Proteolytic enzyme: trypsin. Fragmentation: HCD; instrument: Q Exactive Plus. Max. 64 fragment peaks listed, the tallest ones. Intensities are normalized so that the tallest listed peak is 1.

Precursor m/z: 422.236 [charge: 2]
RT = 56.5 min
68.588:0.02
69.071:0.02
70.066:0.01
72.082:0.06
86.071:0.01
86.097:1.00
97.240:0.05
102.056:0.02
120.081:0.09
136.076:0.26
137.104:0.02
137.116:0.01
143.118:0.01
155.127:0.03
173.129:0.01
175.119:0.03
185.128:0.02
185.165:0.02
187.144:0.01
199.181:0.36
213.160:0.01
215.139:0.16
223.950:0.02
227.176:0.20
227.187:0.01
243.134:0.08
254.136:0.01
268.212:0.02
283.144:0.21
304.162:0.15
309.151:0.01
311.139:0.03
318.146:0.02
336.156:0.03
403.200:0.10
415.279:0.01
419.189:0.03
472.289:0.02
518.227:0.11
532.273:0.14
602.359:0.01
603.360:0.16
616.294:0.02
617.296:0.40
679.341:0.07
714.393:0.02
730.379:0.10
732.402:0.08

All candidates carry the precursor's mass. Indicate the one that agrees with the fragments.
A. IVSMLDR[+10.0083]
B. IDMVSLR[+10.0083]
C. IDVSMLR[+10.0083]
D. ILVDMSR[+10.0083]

It's D: ILVDMSR[+10.0083].

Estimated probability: 99%
Fragment ions: 72.082 -> imm V, 86.097 -> imm L/I, 185.128 -> y1+, 185.165 -> internal LV-CO, 199.181 -> a2+, 213.160 -> internal LV, 227.176 -> b2+, 309.151 -> y5++, 403.200 -> y3+, 518.227 -> y4+, 617.296 -> y5+, 730.379 -> y6+